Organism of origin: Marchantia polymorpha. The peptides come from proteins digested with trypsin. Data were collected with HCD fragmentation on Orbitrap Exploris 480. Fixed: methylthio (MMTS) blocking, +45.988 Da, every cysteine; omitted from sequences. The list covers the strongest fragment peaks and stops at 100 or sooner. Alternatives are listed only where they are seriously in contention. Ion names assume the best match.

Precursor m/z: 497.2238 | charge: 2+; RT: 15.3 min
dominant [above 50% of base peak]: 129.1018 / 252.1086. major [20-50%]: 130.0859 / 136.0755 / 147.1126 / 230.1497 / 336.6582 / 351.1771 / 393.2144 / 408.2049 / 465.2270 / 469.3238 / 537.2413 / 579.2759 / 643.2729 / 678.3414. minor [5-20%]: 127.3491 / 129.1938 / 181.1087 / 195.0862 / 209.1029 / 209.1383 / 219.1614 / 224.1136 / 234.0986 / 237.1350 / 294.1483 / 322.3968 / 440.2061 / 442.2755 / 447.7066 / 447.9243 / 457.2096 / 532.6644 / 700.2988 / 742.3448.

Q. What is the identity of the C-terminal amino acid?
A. Residue: lysine (K).

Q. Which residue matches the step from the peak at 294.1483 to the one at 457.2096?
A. That is a gap of 163.0613, so it matches tyrosine (Y) (residue mass 163.0633).

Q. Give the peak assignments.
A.
147.1126: y1 +K
294.1483: y2 +M(ox)
457.2096: y3 +Y
643.2729: y5 +AD
742.3448: y6 +V
440.2061: y7²⁺ +H
252.1086: b3 +GGH
351.1771: b4 +V
537.2413: b6 +AD
700.2988: b7 +Y
129.1018: y1-H2O
130.0859: y1-NH3
230.1497: y2-CH4SO
393.2144: y3-CH4SO
579.2759: y5-CH4SO
678.3414: y6-CH4SO
408.2049: y7-CH4SO²⁺
234.0986: b3-H2O
224.1136: a3
465.2270: p-CH4SO²⁺
195.0862: int GH
209.1383: int HV-CO
237.1350: int HV
136.0755: Y immonium

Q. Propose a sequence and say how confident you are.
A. GGHVADYM(ox)K (secure, 99%)

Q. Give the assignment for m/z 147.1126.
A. m/z 147.1126 represents y1, namely the last residue (K), charge 1+.